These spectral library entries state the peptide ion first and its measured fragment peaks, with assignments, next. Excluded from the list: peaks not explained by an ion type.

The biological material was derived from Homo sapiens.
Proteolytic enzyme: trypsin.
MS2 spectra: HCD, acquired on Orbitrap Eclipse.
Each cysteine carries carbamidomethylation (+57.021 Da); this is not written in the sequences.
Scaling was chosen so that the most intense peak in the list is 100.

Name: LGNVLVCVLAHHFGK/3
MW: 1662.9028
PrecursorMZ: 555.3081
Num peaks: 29
110.071 32 imm. H
120.081 49 imm. F
129.102 18 y1-H2O
143.118 15 a2
171.112 28 b2
186.124 50 y2-H2O
204.134 14 y2
271.140 30 int(GNV)
285.156 44 b3
351.204 33 y3
356.232 33 a4
373.192 16 int(LVC)
384.226 30 b4
470.257 15 y4-H2O
488.269 30 y4
534.779 25 y9++
549.309 32 precursor-H2O+++
584.313 49 y10++
625.326 25 y5
640.855 100 y11++
690.383 34 y12++
696.362 44 y6
747.409 37 y13++
747.912 39 y13++ M+1
775.923 60 y14++
809.447 44 y7
908.518 26 y8
1068.552 49 y9
1167.629 14 y10
ID confidence: 99%

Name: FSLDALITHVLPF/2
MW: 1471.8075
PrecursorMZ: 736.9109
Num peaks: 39
110.071 6 imm. H
120.080 16 imm. F
173.128 4 int(SL-CO)
197.128 1 int(IT-H2O)
201.123 2 int(SL)
207.112 6 a2
209.140 2 int(HV-CO)
215.139 1 int(IT)
217.096 2 b2-H2O
229.117 2 int(LD)
235.107 5 b2
237.135 2 int(HV)
239.114 3 int(TH)
263.139 100 y2
300.156 4 int(LDA)
316.150 3 int(SLD)
330.179 2 b3-H2O
338.183 4 int(THV)
350.219 1 int(HVL)
352.199 3 int(ITH)
376.224 3 y3
387.187 2 int(SLDA)
451.267 5 int(ITHV)
463.220 3 b4
549.303 3 b10++
605.847 3 b11++
647.342 2 b6
654.373 2 b12++
713.403 2 y6
760.430 1 b7
826.484 2 y7
861.473 1 b8
970.540 1 a9
980.522 2 b9-H2O
998.534 4 b9
1069.609 1 a10
1097.603 10 b10
1125.634 1 y10
1210.688 61 b11
ID confidence: 99%

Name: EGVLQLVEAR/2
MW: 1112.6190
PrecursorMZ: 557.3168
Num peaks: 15
84.044 21 imm. E-H2O
86.096 100 imm. L/I
101.070 10 imm. Q
158.091 7 y1-NH3
169.060 8 b2-H2O
175.117 26 y1
187.070 16 b2
246.156 9 y2
286.139 9 b3
355.230 11 int(LQL)
375.196 9 y3
474.263 20 y4
587.350 24 y5
715.405 18 y6
828.486 18 y7
ID confidence: 99%